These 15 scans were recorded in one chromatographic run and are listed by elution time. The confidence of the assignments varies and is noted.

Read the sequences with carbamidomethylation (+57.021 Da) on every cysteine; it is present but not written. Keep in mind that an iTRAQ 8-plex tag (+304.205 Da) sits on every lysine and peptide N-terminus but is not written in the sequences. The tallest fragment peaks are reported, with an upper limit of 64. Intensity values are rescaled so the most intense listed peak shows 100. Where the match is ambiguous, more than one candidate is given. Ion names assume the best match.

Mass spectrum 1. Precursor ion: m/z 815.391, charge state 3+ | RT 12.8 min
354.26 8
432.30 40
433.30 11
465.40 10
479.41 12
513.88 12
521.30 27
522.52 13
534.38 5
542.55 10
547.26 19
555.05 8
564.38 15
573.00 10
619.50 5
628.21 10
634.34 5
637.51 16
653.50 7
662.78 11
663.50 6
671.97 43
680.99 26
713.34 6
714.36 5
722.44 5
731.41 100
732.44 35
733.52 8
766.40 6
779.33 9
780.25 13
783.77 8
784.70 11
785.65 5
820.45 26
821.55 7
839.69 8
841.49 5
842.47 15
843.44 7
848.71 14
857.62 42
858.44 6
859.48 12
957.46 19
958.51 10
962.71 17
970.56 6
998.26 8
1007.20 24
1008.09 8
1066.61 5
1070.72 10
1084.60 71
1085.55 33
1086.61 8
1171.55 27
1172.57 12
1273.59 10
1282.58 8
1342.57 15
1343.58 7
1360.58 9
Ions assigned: {"y4": 432.30, "y4+i": 433.30, "b6(2+)": 479.41, "b2": 521.30, "y15(3+) or y10(2+)": 542.55, "y5": 547.26, "y6": 634.34, "b9(2+)": 637.51, "b10-H2O(2+)": 671.97, "b10(2+)": 680.99, "y7-H2O": 713.34, "y7": 731.41, "y7+i": 732.44, "b5": 820.45, "b5+i": 821.55, "y8-H2O": 841.49, "y8-NH3": 842.47, "y8-NH3+i": 843.44, "b13(2+)": 857.62, "y8": 859.48, "b6": 957.46, "b6+i": 958.51, "y18(2+)": 962.71, "y9-NH3": 970.56, "b16(2+)": 1007.20, "y10-H2O": 1066.61, "y10": 1084.60, "y10+i": 1085.55, "y11": 1171.55, "y11+i": 1172.57, "b9": 1273.59, "y12-NH3": 1282.58, "b10": 1360.58}
What it could be:
1. SEPSDHSTQSPQQPSN[+0.9840]GSLR 98%
Bonds covered: 10 of 19
Residues the ladder does not order: S1-E2, P3-D5, S7-Q9, P11-Q12, G17-R20

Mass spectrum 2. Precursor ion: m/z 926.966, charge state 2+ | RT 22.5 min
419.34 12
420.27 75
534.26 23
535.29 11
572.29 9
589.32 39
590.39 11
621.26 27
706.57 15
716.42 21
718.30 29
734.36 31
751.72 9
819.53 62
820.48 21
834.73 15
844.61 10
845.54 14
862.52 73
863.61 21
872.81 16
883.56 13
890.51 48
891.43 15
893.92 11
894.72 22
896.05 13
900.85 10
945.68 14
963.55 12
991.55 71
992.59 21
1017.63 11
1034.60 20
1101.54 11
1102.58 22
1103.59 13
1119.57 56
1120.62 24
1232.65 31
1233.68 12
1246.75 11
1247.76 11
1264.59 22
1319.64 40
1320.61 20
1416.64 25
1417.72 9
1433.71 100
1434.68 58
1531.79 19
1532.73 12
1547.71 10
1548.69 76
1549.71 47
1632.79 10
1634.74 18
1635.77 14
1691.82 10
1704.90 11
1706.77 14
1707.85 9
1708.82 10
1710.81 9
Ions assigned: {"b1": 420.27, "b2": 534.26, "b2+i": 535.29, "y5-NH3": 572.29, "y5": 589.32, "y5+i": 590.39, "b3": 621.26, "a4": 706.57, "b4-H2O": 716.42, "y6": 718.30, "b4": 734.36, "y7": 819.53, "y7+i": 820.48, "b5-H2O": 844.61, "b5-NH3": 845.54, "b5": 862.52, "b5+i": 863.61, "y8": 890.51, "y8+i": 891.43, "b6-H2O": 945.68, "b6": 963.55, "y9": 991.55, "y9+i": 992.59, "b7-NH3": 1017.63, "b7": 1034.60, "y10-H2O": 1101.54, "y10-NH3": 1102.58, "y10-NH3+i": 1103.59, "y10": 1119.57, "y10+i": 1120.62, "y11": 1232.65, "y11+i": 1233.68, "b9-H2O": 1246.75, "b9-NH3": 1247.76, "b9": 1264.59, "y12": 1319.64, "y12+i": 1320.61, "y13-NH3": 1416.64, "y13-NH3+i": 1417.72, "y13": 1433.71, "y13+i": 1434.68}
What it could be:
1. N[+0.9840]NSLQTATENTQAR 50%
2. NN[+0.9840]SLQTATENTQAR 45%

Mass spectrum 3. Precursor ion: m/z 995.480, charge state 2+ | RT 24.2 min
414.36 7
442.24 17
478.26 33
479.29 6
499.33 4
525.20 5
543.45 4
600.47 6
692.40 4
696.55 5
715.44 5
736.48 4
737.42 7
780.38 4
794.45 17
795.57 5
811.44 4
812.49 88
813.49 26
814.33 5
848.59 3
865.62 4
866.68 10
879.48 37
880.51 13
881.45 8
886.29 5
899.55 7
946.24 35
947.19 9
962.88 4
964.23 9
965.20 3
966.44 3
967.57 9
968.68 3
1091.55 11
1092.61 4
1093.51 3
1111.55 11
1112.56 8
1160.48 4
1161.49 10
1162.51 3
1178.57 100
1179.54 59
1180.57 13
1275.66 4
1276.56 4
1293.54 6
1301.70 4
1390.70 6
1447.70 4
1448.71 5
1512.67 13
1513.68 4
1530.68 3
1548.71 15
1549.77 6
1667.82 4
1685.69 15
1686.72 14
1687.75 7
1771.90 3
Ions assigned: {"a1": 414.36, "b1": 442.24, "y4": 478.26, "y4+i": 479.29, "b2-H2O": 525.20, "b2": 543.45, "b3": 600.47, "b5-H2O": 794.45, "b5-H2O+i": 795.57, "b5": 812.49, "b5+i": 813.49, "y8": 879.48, "y8+i": 880.51, "b6": 899.55, "y10": 1091.55, "y10+i": 1092.61, "b8": 1111.55, "b8+i": 1112.56, "y11-H2O": 1160.48, "y11-NH3": 1161.49, "y11-NH3+i": 1162.51, "y11": 1178.57, "y11+i": 1179.54, "y12-H2O": 1275.66, "y12-NH3": 1276.56, "y12": 1293.54, "y13": 1390.70, "y14": 1447.70, "y14+i": 1448.71, "b12": 1512.67, "b12+i": 1513.68, "y15-H2O": 1530.68, "y15": 1548.71, "y15+i": 1549.77}
What it could be:
1. HTGPN[+0.9840]SPDTANDGFVR 99%
Bonds covered: 8 of 15
Residues the ladder does not order: P7-D8, T9-D12, G13-R16

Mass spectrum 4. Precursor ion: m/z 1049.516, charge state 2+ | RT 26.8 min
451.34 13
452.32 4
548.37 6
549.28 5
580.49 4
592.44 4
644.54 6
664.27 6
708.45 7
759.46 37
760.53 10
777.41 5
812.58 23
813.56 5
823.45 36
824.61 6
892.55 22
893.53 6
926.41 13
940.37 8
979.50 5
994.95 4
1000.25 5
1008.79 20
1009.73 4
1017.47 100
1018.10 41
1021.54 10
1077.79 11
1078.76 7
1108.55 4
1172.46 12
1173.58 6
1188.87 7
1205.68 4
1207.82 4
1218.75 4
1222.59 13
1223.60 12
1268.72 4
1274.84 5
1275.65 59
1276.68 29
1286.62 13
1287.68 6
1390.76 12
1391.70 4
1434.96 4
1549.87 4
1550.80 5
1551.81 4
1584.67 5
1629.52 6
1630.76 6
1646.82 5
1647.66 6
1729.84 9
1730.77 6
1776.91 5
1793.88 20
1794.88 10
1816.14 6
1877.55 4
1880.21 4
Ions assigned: {"y1": 451.34, "b1": 452.32, "b2": 580.49, "b3": 708.45, "y4": 812.58, "y4+i": 813.56, "b4": 823.45, "b4+i": 824.61, "y5": 926.41, "b7": 1172.46, "b7+i": 1173.58, "y7": 1218.75, "b8-H2O": 1268.72, "y8": 1275.65, "y8+i": 1276.68, "b8": 1286.62, "b8+i": 1287.68, "y9": 1390.76, "y9+i": 1391.70, "y11": 1646.82, "b11": 1647.66}
What it could be:
1. M[+15.9949]QQN[+0.9840]GYENPTYK 99%
Bonds covered: 8 of 11
Residues the ladder does not order: Y6-E7, P9-Y11

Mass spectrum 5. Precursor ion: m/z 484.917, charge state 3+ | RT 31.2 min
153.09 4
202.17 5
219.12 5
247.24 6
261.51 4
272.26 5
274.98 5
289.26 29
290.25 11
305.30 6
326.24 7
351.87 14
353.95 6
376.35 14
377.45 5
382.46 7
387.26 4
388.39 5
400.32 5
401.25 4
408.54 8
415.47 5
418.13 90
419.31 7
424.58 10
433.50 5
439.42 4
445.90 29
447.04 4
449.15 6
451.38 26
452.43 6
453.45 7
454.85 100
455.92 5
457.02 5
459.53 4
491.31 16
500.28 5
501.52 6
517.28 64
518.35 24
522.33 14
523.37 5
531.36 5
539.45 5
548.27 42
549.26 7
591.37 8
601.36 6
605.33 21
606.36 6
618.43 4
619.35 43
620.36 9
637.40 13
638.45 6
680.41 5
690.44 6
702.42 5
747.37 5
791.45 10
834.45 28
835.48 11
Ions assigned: {"y2": 289.26, "b1": 376.35, "b1+i": 377.45, "b6(2+)": 387.26, "y3": 418.13, "y3+i": 419.31, "y8(2+)": 453.45, "b2": 491.31, "y4-NH3": 500.28, "y4": 517.28, "y10(2+)": 539.45, "b3": 548.27, "b3+i": 549.26, "b4-H2O": 601.36, "b4": 619.35, "b4+i": 620.36, "y5": 680.41, "b5": 690.44, "y7": 834.45, "y7+i": 835.48}
What it could be:
1. ADGAAT[-18.0106]YVENR 90%
Bonds covered: 9 of 10
Residues the ladder does not order: N10-R11

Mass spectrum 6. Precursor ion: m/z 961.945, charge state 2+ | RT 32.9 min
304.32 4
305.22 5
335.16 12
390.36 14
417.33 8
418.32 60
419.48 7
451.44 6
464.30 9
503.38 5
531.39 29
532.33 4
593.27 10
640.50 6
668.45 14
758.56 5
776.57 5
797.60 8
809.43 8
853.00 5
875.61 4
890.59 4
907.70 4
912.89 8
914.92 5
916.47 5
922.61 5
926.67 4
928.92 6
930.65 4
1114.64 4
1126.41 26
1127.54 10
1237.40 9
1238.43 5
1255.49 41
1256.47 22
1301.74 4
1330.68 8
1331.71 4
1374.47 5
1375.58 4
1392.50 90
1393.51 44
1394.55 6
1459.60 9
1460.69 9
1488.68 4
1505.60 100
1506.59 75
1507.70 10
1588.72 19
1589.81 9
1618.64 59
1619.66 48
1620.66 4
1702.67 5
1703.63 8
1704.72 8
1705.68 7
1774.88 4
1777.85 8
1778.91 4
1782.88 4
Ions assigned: {"y2": 335.16, "a1": 390.36, "b1": 418.32, "b1+i": 419.48, "y3": 464.30, "a2": 503.38, "b2": 531.39, "b2+i": 532.33, "y4": 593.27, "a3": 640.50, "b3": 668.45, "b4": 797.60, "y6": 809.43, "b7": 1114.64, "y9": 1126.41, "y9+i": 1127.54, "y10-H2O": 1237.40, "y10": 1255.49, "y10+i": 1256.47, "b9": 1330.68, "b9+i": 1331.71, "y11-H2O": 1374.47, "y11": 1392.50, "y11+i": 1393.51, "b10": 1459.60, "b10+i": 1460.69, "y12-NH3": 1488.68, "y12": 1505.60, "y12+i": 1506.59, "b11": 1588.72, "b11+i": 1589.81}
What it could be:
1. IIHED[-18.0106]GYSEEECR 65%
2. IIHEDGYS[-18.0106]EEECR 5%

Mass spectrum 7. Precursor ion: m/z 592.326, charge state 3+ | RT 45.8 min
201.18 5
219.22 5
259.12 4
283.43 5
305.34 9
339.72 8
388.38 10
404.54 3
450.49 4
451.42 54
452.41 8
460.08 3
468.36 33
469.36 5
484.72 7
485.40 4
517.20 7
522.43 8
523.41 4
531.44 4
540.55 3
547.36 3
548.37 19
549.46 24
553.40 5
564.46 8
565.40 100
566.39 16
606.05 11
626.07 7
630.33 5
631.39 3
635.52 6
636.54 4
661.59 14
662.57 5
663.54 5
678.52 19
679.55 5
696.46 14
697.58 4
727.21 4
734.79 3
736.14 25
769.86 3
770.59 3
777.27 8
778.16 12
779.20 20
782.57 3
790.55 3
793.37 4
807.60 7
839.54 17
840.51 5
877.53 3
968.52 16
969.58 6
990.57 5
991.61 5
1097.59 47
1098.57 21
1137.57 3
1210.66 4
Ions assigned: {"y1": 451.42, "y1+i": 452.41, "b5(2+)": 468.36, "b2-NH3 or y6(2+)": 548.37, "y2": 564.46, "b2": 565.40, "b2+i": 566.39, "b7(2+)": 606.05, "b3": 678.52, "b3+i": 679.55, "y4": 839.54, "y4+i": 840.51, "y5": 968.52, "y5+i": 969.58, "b7": 1210.66}
What it could be:
1. MELQEM[+15.9949]QLK at M+1 80%

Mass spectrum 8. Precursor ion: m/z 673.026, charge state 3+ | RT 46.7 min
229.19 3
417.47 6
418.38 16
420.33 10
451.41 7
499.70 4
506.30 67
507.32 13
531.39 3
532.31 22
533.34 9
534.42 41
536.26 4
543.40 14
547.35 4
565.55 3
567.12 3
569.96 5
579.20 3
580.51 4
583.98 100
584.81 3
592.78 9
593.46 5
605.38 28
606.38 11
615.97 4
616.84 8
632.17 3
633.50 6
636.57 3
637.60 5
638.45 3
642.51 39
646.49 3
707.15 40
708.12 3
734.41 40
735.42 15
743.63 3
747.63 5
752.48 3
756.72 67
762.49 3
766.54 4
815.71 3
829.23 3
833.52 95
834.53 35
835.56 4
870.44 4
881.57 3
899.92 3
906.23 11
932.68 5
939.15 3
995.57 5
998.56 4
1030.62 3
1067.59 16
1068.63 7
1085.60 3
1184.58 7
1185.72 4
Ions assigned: {"y2-NH3": 229.19, "b1": 418.38, "y4": 506.30, "y4+i": 507.32, "b2": 532.31, "b2+i": 533.34, "b8-H2O(2+)": 534.42, "b8(2+)": 543.40, "b9-H2O(2+)": 583.98, "b9(2+)": 592.78, "y5": 605.38, "y5+i": 606.38, "b10(2+)": 642.51, "y12(2+)": 646.49, "b11(2+)": 707.15, "y6": 734.41, "y6+i": 735.42, "y14(2+)": 743.63, "b12(2+)": 756.72, "y7": 833.52, "y7+i": 834.53, "b6": 870.44, "y8": 932.68, "b7": 998.56, "b8-H2O": 1067.59, "b8-H2O+i": 1068.63, "b8": 1085.60, "b9": 1184.58, "b9+i": 1185.72}
What it could be:
1. INPD[-18.0106]GSQSVVEVPYAR 65%
2. INPDGS[-18.0106]QSVVEVPYAR 20%

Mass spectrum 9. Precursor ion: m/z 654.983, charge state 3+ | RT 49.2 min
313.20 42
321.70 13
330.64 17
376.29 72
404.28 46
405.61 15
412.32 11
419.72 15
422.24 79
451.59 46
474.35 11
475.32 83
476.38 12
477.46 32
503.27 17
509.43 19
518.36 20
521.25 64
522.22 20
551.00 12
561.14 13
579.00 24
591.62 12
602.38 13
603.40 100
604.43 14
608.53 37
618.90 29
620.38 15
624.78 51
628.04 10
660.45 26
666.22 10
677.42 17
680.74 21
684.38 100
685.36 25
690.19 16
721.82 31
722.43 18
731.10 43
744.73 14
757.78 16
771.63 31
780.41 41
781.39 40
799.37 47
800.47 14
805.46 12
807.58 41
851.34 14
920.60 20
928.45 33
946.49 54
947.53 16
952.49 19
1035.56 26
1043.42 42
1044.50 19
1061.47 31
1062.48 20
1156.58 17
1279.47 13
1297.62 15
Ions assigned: {"b1": 376.29, "y3": 422.24, "b2": 475.32, "b2+i": 476.38, "y4-H2O": 503.27, "b7-H2O(2+)": 509.43, "b7(2+)": 518.36, "y4": 521.25, "y9(2+)": 579.00, "b3": 603.40, "b3+i": 604.43, "b4": 660.45, "y11(2+)": 680.74, "y5": 684.38, "y5+i": 685.36, "b10(2+)": 721.82, "y12(2+)": 744.73, "b11(2+)": 771.63, "y6": 781.39, "b5": 807.58, "b12(2+)": 851.34, "b6": 920.60, "y7": 928.45, "b7": 1035.56, "y8": 1043.42, "y8+i": 1044.50, "y9": 1156.58}
What it could be:
1. AVQGM[+15.9949]LDFD[-18.0106]YVCSR 65%
2. AVQGM[+15.9949]LD[-18.0106]FDYVCSR 20%

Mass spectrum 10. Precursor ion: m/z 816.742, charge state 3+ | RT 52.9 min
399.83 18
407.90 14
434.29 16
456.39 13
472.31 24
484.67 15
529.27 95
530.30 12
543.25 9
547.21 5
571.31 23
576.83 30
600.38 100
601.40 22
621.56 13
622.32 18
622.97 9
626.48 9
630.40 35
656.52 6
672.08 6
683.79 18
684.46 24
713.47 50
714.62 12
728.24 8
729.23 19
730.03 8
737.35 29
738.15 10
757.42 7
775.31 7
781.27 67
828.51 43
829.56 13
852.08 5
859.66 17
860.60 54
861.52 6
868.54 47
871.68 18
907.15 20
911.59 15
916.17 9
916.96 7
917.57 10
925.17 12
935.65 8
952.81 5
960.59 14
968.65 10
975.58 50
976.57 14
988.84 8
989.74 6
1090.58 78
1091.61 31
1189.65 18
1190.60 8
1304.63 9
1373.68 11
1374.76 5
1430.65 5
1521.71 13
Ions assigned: no ion series assigned
What it could be: no confident match

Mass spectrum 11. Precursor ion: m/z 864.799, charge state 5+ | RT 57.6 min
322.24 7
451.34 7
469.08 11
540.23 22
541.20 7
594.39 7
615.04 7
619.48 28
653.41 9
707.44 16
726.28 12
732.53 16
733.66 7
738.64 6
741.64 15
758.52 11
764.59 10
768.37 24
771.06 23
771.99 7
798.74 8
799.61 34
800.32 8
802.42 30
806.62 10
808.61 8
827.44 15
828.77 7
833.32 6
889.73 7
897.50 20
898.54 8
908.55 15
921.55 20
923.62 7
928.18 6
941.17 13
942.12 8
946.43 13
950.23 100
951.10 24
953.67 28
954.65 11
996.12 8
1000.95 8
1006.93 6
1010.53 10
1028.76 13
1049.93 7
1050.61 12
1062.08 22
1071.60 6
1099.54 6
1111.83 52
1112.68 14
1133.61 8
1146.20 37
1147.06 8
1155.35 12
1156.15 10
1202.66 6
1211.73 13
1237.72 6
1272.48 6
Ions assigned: {"y2": 322.24, "b3": 594.39, "y10(2+)": 615.04, "b9(2+) or y5-H2O": 619.48, "b4": 707.44, "y13(2+)": 771.06, "y14(2+)": 799.61, "y16(2+)": 921.55, "b6": 923.62, "y17(2+)": 950.23, "b15(2+)": 953.67, "b7": 1010.53, "y28(3+)": 1028.76, "y19(2+)": 1049.93, "b17(2+)": 1062.08, "y20(2+)": 1099.54, "b18(2+)": 1111.83, "b19-H2O(2+)": 1146.20, "b19(2+)": 1155.35, "b20-H2O(2+)": 1202.66, "b20(2+)": 1211.73, "b9": 1237.72}
What it could be:
1. M[+15.9949]AAISESNINLCGSHCGVSIGEDGPSQM[+31.9898]ALEDLAMFR 20%
2. M[+15.9949]AAISESNINLCGSHCGVSIGEDGPSQMALEDLAM[+31.9898]FR 15%

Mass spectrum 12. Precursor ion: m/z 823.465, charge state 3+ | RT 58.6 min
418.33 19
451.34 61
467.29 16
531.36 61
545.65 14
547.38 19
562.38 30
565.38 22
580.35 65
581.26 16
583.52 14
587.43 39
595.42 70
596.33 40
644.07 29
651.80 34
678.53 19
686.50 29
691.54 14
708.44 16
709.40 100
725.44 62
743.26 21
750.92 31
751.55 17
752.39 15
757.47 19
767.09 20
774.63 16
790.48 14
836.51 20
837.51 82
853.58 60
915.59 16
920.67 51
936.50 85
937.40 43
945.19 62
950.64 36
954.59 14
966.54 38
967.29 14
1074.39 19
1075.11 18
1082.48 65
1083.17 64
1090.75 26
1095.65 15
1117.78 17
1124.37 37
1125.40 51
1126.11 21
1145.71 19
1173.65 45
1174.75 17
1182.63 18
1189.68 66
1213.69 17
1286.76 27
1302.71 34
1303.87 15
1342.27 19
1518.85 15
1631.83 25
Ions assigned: {"b1": 418.33, "y1": 451.34, "b2": 531.36, "y2-H2O": 562.38, "y2": 580.35, "y2+i": 581.26, "b8(2+)": 595.42, "b9(2+)": 651.80, "b10-H2O(2+)": 686.50, "y3": 709.40, "b11-H2O(2+)": 750.92, "b4": 757.47, "y4": 837.51, "b5 or y13(2+)": 920.67, "b14(2+)": 945.19, "y5": 950.64, "b7": 1090.75, "b8": 1189.68, "b9": 1302.71, "b9+i": 1303.87, "b11": 1518.85, "b12": 1631.83}
What it could be:
1. LLPEYP[+15.9949]GVLSEIQEEK 70%

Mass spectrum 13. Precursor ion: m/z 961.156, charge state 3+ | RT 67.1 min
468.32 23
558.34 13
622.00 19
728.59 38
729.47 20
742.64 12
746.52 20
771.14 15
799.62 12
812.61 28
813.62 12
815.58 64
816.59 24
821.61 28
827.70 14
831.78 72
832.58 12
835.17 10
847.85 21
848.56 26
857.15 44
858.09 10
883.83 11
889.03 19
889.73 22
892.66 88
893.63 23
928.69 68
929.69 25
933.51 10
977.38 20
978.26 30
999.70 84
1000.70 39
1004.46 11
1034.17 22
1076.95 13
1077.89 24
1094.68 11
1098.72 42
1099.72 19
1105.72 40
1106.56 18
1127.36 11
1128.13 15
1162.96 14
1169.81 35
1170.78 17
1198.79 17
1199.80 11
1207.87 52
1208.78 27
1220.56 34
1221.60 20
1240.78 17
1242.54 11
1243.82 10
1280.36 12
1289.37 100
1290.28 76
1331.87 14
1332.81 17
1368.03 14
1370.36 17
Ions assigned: no ion series assigned
What it could be: unknown

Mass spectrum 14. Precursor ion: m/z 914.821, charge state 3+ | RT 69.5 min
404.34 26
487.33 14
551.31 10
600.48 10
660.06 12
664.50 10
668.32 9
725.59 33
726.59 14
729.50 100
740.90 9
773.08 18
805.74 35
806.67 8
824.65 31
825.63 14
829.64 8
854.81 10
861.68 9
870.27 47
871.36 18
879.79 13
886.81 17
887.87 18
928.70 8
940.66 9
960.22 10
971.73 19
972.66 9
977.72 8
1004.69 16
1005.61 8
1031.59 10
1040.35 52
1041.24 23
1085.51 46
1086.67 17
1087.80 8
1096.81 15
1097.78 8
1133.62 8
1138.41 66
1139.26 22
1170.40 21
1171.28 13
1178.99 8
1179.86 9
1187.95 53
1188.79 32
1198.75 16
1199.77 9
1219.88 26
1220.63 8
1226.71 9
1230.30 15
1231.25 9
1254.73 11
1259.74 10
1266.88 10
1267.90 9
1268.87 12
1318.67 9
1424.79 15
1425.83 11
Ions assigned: no ion series assigned
What it could be: no confident match

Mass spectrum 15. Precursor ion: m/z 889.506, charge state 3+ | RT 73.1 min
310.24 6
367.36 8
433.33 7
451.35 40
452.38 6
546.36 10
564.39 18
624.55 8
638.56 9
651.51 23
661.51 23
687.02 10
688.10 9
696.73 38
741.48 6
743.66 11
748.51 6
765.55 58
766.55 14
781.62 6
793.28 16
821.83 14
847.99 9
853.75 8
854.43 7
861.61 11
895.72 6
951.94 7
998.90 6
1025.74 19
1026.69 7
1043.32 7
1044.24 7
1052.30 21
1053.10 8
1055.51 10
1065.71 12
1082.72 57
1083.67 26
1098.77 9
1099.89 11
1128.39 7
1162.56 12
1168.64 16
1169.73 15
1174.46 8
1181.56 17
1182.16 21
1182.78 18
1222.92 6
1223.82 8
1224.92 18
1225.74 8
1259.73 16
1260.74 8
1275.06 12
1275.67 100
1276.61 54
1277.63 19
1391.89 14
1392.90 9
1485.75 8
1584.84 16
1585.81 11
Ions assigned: {"y1": 451.35, "y1+i": 452.38, "b2": 546.36, "y2": 564.39, "b8(2+)": 638.56, "y3": 651.51, "b3": 661.51, "b9(2+)": 687.02, "y10(2+)": 696.73, "b10(2+)": 743.66, "y4-NH3": 748.51, "y4": 765.55, "y4+i": 766.55, "b11(2+)": 793.28, "b12(2+)": 821.83, "y5-NH3": 861.61, "y6": 1025.74, "y6+i": 1026.69, "b16-H2O(2+)": 1043.32, "b16(2+) or y16-H2O(2+)": 1052.30, "y7-NH3": 1065.71, "y7": 1082.72, "y7+i": 1083.67, "b17-H2O(2+)": 1099.89, "b7": 1162.56, "b8": 1275.67, "b8+i": 1276.61, "y10": 1391.89, "y10+i": 1392.90, "b10": 1485.75, "b11": 1584.84, "b11+i": 1585.81}
What it could be:
1. QLDP[+15.9949]LCDIPLVGFINSLK 65%

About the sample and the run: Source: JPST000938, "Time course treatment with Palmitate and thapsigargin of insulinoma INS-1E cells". The origin of the sample is Rattus rattus. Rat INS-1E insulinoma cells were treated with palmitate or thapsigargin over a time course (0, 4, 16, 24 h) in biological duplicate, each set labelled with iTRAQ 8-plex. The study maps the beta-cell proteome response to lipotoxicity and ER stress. Sample conditions: material: INS-1E insulinoma cells; strain: INS-1E. Digest: trypsin. Setup: LTQ Orbitrap Velos, CID. Fragments were measured at unit resolution, so match them within 0.5 m/z.